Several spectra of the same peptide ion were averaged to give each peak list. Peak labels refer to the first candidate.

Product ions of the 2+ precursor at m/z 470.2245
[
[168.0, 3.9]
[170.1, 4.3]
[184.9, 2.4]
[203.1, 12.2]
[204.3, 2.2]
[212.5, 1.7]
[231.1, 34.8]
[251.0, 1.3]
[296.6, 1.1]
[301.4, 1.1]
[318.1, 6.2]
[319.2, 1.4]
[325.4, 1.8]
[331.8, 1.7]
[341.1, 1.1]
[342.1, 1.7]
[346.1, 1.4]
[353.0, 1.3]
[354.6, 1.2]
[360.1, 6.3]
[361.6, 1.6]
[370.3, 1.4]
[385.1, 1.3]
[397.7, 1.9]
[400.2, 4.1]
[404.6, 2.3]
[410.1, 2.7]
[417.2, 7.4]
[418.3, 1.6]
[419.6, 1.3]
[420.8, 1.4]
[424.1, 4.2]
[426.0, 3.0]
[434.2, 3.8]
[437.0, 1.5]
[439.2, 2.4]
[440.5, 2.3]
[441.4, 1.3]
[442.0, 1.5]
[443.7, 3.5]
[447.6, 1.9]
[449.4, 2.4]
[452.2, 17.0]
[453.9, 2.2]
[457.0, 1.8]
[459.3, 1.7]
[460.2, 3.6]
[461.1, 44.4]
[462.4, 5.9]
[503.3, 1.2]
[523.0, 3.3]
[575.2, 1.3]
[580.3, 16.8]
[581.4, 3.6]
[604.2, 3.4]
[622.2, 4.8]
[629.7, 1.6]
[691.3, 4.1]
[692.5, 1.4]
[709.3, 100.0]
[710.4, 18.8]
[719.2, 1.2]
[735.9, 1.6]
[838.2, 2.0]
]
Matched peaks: 318.1 y3; 417.2 y4; 580.3 y5; 709.3 y6; 231.1 b2; 360.1 b3; 622.2 b5; 400.2 y4-NH3; 691.3 y6-H2O; 604.2 b5-H2O; 203.1 a2; 461.1 prec-H2O²⁺; 418.3 y4+i; 581.4 y5+i; 710.4 y6+i
Assignment: TEEYVNGK
Estimated probability: 99%
Modifications: none | Calculated mass: 938.4345 Da | Intensity explained: 70%

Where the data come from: This one is from Schizosaccharomyces pombe. Fragmentation method: CID. MS2 resolution: low (0.5 m/z tolerance).